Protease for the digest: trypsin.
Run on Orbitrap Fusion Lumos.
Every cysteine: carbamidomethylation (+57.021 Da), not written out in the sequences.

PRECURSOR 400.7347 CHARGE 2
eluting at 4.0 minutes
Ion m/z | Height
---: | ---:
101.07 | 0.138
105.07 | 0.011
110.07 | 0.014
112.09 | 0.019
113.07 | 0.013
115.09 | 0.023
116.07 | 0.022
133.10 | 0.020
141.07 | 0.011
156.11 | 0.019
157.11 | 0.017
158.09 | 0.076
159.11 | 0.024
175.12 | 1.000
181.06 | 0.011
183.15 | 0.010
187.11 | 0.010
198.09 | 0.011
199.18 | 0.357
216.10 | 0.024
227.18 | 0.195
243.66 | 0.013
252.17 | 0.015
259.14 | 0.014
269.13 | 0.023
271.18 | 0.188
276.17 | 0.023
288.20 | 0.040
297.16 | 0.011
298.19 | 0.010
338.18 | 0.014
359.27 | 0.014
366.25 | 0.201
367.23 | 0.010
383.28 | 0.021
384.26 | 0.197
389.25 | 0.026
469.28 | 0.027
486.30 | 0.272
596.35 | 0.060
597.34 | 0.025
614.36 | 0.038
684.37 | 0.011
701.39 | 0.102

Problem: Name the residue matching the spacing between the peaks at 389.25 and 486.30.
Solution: Measured gap 97.05 versus residue mass 97.05: a match to proline (P).

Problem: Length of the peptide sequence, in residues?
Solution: 7 amino acid residues.

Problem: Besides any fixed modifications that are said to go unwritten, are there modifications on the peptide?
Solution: No, nothing to report.

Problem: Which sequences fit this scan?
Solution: {"VSQPLTR": "secure"}

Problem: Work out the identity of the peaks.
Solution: 101.07 imm Q | 112.09 imm R-NH3 | 157.11 y1-H2O | 158.09 y1-NH3 | 159.11 a2 | 175.12 y1 | 187.11 b2 | 198.09 internal-SQ-H2O | 216.10 internal-SQ | 243.66 y4(2+) | 259.14 y2-NH3 | 276.17 y2 | 297.16 b3-H2O | 389.25 y3 | 469.28 y4-NH3 | 486.30 y4 | 596.35 y5-H2O | 597.34 y5-NH3 | 614.36 y5 | 684.37 y6-NH3 | 701.39 y6

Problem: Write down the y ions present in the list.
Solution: y1, y2, y3, y4, y5 and y6.

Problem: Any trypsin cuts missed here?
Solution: None.

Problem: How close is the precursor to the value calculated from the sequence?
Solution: We calculate m/z 400.7349, so the error is -0.4 ppm.